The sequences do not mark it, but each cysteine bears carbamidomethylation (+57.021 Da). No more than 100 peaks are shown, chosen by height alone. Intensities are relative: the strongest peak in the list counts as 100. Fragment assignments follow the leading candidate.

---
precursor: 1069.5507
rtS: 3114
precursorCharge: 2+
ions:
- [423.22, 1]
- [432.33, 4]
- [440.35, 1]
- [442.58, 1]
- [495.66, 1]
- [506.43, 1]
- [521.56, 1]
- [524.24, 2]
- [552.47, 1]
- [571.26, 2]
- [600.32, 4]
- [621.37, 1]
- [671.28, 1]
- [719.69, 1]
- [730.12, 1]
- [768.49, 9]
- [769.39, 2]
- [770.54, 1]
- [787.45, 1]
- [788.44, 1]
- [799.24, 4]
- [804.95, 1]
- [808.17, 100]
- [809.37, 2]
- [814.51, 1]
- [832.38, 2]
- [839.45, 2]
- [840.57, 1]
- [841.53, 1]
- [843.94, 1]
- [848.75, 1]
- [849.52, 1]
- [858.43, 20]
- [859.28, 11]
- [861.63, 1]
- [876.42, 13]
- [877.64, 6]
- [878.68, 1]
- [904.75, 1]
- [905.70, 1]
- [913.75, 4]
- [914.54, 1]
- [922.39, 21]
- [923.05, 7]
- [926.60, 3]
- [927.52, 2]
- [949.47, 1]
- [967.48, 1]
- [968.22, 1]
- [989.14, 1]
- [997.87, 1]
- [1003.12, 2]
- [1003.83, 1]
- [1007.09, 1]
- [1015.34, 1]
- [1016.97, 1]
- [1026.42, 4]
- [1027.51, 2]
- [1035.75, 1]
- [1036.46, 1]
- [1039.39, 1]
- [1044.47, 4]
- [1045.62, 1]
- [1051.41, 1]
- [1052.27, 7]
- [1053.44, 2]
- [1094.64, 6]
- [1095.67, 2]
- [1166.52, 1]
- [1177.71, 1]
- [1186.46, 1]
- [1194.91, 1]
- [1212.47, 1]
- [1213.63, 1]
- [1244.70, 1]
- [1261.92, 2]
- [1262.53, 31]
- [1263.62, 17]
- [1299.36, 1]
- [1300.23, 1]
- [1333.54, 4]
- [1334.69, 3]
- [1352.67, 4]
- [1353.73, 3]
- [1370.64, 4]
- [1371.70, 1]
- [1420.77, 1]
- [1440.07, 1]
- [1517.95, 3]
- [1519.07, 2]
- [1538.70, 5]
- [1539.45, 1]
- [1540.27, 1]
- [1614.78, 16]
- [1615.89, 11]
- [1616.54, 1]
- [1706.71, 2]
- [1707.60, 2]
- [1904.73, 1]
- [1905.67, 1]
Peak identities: y4 432.33, y6 +PA 600.32, y8 +PA 768.49, y10 +SA 926.60, y12 +PA 1094.64, y14 +PA 1262.53, y15 +A 1333.54, y17 +PS 1517.95, y18 +P 1614.78, y18^2 808.17, y20^2 +QT 922.39, b8 876.42, b10 +PA 1044.47, b14 1370.64, b16 +PA 1538.70, b18 +PA 1706.71, b10-H2O 1026.42, b14-H2O 1352.67, b8-H2O or y19^2 858.43, y8 M+1 769.39, y10 M+1 927.52, b10 M+1 1045.62, y12 M+1 1095.67, y14 M+1 1263.62, y15 M+1 1334.69, b14 M+1 1371.70, y17 M+1 1519.07, y18 M+1 1615.89, b18 M+1 1707.60
Best match: FFQTPPSAPAPASAPAPAPTSK
Match confidence: 0.99
Mods: none
Chemical formula: C99H148N24O29
Theoretical neutral mass: 2137.0844 Da
Mass error: +1.1 ppm
Share of listed intensity explained: 74%
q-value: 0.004

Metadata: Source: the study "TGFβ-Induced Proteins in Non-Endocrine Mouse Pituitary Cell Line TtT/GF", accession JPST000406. The specimen is from Mus musculus. The protein sample was treated with trypsin for digestion. Instrument used: LTQ Orbitrap. Fragment masses are of low resolution, good to about 0.5 m/z.